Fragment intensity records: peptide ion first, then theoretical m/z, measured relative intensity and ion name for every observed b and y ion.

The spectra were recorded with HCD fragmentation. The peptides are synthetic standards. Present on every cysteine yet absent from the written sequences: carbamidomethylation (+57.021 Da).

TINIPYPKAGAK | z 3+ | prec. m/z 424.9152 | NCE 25
147.113: 17 "y1"; 215.139: 218 "b2"; 286.182: 25 "y6^2"; 329.182: 65 "b3"; 346.208: 21 "y4"; 367.713: 7 "y7^2"; 416.240: 840 "y8^2"; 442.266: 16 "b4";
472.782: 114 "y9^2"; 474.303: 6 "y5"; 529.803: 208 "y10^2"; 539.319: 14 "b5"; 571.356: 367 "y6"; 586.345: 49 "y11^2"; 734.420: 60 "y7"; 831.472: 999 "y8";
944.556: 5 "y9"

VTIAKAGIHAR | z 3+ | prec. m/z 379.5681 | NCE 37
175.119: 239 "y1"; 192.111: 55 "y3^2"; 201.123: 83 "b2"; 246.156: 109 "y2"; 312.682: 48 "y6^2"; 376.730: 73 "y7^2"; 383.215: 159 "y3"; 412.248: 67 "y8^2";
496.299: 51 "y4"; 553.320: 383 "y5"; 624.358: 999 "y6"; 752.453: 178 "y7"; 823.490: 353 "y8"

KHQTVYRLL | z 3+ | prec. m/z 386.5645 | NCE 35
132.102: 50 "y1"; 133.584: 8 "b2^2"; 197.614: 13 "b3^2"; 245.186: 34 "y2"; 248.137: 22 "b4^2"; 266.161: 154 "b2"; 282.679: 7 "y4^2"; 297.672: 3 "b5^2";
379.203: 4 "b6^2"; 394.220: 36 "b3"; 401.287: 167 "y3"; 457.254: 11 "b7^2"; 495.267: 45 "b4"; 515.296: 8 "y8^2"; 564.350: 999 "y4"; 594.336: 4 "b5";
663.419: 148 "y5"; 764.466: 37 "y6"; 892.525: 4 "y7"

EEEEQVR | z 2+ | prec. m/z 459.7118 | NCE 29
175.119: 802 "y1"; 259.092: 177 "b2"; 274.187: 524 "y2"; 402.246: 592 "y3"; 531.289: 494 "y4"; 660.331: 999 "y5"

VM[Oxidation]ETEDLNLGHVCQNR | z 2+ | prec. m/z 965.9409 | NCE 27
175.119: 66 "y1"; 247.111: 200 "b2"; 289.162: 65 "y2"; 376.154: 133 "b3"; 417.220: 57 "y3"; 477.201: 78 "b4"; 577.251: 611 "y4"; 605.809: 161 "y10^2";
676.320: 360 "y5"; 721.271: 229 "b6"; 727.844: 75 "y12^2"; 778.368: 249 "y13^2"; 813.378: 310 "y6"; 842.889: 431 "y14^2"; 870.400: 999 "y7"; 916.407: 377 "y15^2";
948.398: 239 "b8"; 983.484: 451 "y8"; 1061.482: 174 "b9"; 1097.527: 608 "y9"; 1210.611: 423 "y10"; 1255.562: 180 "b11"; 1325.638: 344 "y11"; 1354.631: 239 "b12";
1454.681: 204 "y12"; 1555.728: 165 "y13"; 1684.771: 226 "y14"

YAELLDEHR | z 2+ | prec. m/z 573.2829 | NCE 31
175.119: 227 "y1"; 235.108: 996 "b2"; 278.627: 6 "y4^2"; 312.178: 371 "y2"; 335.169: 68 "y5^2"; 364.150: 662 "b3"; 391.711: 115 "y6^2"; 441.220: 388 "y3";
456.233: 134 "y7^2"; 477.234: 131 "b4"; 491.751: 210 "y8^2"; 556.247: 719 "y4"; 590.318: 14 "b5"; 669.331: 999 "y5"; 705.345: 6 "b6"; 782.416: 713 "y6";
834.388: 5 "b7"; 911.458: 821 "y7"; 971.447: 9 "b8"; 982.495: 344 "y8"

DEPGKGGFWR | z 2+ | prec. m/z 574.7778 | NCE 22
175.119: 10 "y1"; 245.077: 46 "b2"; 375.706: 12 "y6^2"; 452.743: 999 "y8^2"; 508.267: 83 "y3"; 517.264: 150 "y9^2"; 622.310: 95 "y5"; 750.405: 12 "y6";
807.426: 11 "y7"; 904.479: 70 "y8"

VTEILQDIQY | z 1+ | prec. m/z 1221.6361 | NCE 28
182.081: 2 "y1"; 201.123: 68 "b2"; 310.140: 130 "y2"; 330.166: 398 "b3"; 423.224: 38 "y3"; 443.250: 777 "b4"; 538.251: 15 "y4"; 556.334: 542 "b5";
666.309: 123 "y5"; 684.393: 318 "b6"; 779.393: 87 "y6"; 799.420: 999 "b7"; 892.477: 23 "y7"; 912.504: 289 "b8"; 1021.520: 5 "y8"; 1040.562: 69 "b9"

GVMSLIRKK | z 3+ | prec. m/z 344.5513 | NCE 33
147.113: 189 "y1"; 157.097: 161 "b2"; 272.700: 15 "y4^2"; 275.208: 89 "y2"; 329.242: 92 "y5^2"; 372.758: 231 "y6^2"; 431.309: 172 "y3"; 438.278: 123 "y7^2";
544.393: 539 "y4"; 657.477: 436 "y5"; 744.509: 999 "y6"

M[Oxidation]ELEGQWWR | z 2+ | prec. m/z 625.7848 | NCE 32
175.119: 447 "y1"; 277.085: 541 "b2"; 361.198: 226 "y2"; 390.169: 386 "b3"; 519.212: 55 "b4"; 547.278: 209 "y3"; 675.336: 85 "y4"; 732.358: 839 "y5";
861.400: 999 "y6"; 974.484: 793 "y7"; 1103.527: 161 "y8"